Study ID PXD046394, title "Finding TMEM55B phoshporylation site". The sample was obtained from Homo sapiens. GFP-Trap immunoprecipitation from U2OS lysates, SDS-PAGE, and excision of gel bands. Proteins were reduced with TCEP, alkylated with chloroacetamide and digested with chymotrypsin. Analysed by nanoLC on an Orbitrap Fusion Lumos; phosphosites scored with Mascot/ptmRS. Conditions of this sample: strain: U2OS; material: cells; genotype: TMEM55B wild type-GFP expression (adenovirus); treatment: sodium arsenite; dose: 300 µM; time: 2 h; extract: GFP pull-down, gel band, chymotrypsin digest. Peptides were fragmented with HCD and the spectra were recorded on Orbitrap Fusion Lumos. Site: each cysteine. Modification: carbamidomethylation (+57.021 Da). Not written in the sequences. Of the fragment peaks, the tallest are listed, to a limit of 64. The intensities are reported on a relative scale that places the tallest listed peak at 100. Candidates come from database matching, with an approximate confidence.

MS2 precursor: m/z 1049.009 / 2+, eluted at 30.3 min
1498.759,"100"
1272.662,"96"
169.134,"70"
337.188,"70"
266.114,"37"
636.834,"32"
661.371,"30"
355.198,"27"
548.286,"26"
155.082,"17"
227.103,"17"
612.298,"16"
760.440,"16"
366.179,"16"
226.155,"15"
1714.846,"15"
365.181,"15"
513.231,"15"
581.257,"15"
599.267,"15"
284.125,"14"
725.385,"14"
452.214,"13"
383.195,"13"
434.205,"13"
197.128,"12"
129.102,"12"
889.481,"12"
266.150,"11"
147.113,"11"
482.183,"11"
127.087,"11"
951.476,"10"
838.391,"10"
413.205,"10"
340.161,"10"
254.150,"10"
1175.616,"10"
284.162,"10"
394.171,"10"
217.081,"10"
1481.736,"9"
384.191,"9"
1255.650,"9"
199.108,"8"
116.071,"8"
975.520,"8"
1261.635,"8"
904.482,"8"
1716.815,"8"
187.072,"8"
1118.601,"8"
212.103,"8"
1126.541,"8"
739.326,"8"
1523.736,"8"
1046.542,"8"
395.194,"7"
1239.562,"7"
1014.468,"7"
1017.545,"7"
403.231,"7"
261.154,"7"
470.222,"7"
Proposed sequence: EGPVSEPEPGTQEVLCQLK (99%)
Formula: C89H145N23O33S; Matched intensity: 71%; Backbone bonds with an ion: 13 of 18; Species: Homo sapiens
Interpreted peaks: int(GP-CO) 127.087, y_1-H2O 129.102, y_1 147.113, int(GP) 155.082, int(PV-CO) 169.134, b_2 187.072, int(PV) 197.128, int(EP-CO) 199.108, int(SE) 217.081, int(EP) 227.103, int(GPV) 254.150, b_3-H2O 266.114, int(PVS-H2O) 266.150, b_3 284.125, int(PVS) 284.162, a_4 355.198, b_4-H2O 365.181, b_4 383.195, int(PGTQ) 384.191, int(PVSE) 413.205, b_5-H2O 452.214, b_5 470.222, int(PGTQE) 513.231, y_4 548.286, b_6-H2O 581.257, b_6 599.267, int(PGTQEV) 612.298, y_11²⁺ 636.834, y_5 661.371, y_6 760.440, y_7 889.481, y_8 1017.545, y_10 1175.616, y_11 1272.662, y_13-NH3 1481.736, y_13 1498.759, y_15 1714.846